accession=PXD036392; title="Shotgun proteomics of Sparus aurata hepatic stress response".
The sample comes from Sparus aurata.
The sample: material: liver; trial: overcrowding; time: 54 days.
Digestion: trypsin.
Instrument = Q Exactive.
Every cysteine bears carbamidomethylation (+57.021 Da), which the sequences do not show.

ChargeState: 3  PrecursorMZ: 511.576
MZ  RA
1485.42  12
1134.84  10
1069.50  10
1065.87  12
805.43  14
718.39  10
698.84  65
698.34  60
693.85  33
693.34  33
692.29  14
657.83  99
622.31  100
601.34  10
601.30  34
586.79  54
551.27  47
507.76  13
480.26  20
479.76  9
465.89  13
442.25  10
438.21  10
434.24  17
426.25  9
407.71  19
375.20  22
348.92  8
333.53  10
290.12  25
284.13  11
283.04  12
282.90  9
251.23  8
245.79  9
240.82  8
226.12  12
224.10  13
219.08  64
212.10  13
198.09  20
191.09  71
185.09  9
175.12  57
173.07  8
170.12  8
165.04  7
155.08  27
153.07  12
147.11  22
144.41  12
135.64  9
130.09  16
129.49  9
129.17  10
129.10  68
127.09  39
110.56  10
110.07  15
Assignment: M[+15.9949]AAAASAEGRPEAER [very high, 99%]
Calculated monoisotopic mass: 1531.7049 Da | Backbone bonds with an ion: 10 of 14 | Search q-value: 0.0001 | Organism: Sparus aurata | Neutral mass: 1531.706 Da | Order taken from the database: A7-E8, G9-R10, P11-E12, A13-E14
Fragment matches:
b2-64: 155.08
y1: 175.12
a2: 191.09
b2: 219.08
b3-64: 226.12
b3: 290.12
y3: 375.20
y7^2: 407.71
y9^2: 507.76
y10^2: 551.27
y11^2: 586.79
y5: 601.30
y12^2: 622.31
y13^2: 657.83
y14^2: 693.34
y14^2 isotope: 693.85